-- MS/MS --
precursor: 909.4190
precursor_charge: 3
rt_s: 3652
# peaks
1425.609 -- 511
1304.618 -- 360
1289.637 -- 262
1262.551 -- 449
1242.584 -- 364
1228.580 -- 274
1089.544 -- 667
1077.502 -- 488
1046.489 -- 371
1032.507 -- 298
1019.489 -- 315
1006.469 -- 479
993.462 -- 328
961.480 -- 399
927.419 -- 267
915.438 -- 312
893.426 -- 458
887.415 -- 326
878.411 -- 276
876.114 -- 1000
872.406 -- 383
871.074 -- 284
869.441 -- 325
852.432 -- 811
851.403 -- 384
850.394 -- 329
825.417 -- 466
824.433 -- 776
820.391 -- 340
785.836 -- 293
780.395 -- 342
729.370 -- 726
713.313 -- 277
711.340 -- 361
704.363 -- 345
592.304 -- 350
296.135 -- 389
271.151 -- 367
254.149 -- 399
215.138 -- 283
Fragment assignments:
592.304 y5
729.370 y6 +H
915.438 y7 +W
1046.489 y8 +M
1262.551 y10 +SE
1425.609 y11 +Y
713.313 y11 2+
296.135 b3 +GTH
711.340 y6-H2O
Candidate peptides: {"GTHYGLLANSSSIYSEMWHTQSTR": "90%"}
Formula: C118H176N34O39S | Calculated mass: 2725.2555 Da | Error: -7.4 ppm | Share of listed intensity explained: 23% | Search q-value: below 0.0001 | Protein: Iron-sulfur clusters transporter ABCB7, mitochondrial (Abcb7, Q704E8) | Protein positions: 688-711 | Precursor neutral mass: 2725.235 Da | Order not fixed by the main ion series: G1-H3, Y4-I13, S15-E16, T20-R24

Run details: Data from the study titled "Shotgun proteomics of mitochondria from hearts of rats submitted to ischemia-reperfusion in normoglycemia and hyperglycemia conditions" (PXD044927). The sample was prepared from Rattus norvegicus. Sample conditions: material: cardiac mitochondria; treatment: ex vivo ischemia-reperfusion; medium: hyperglycemic Krebs-Henseleit buffer. The peptides result from digestion with trypsin. These spectra were measured on Q Exactive HF.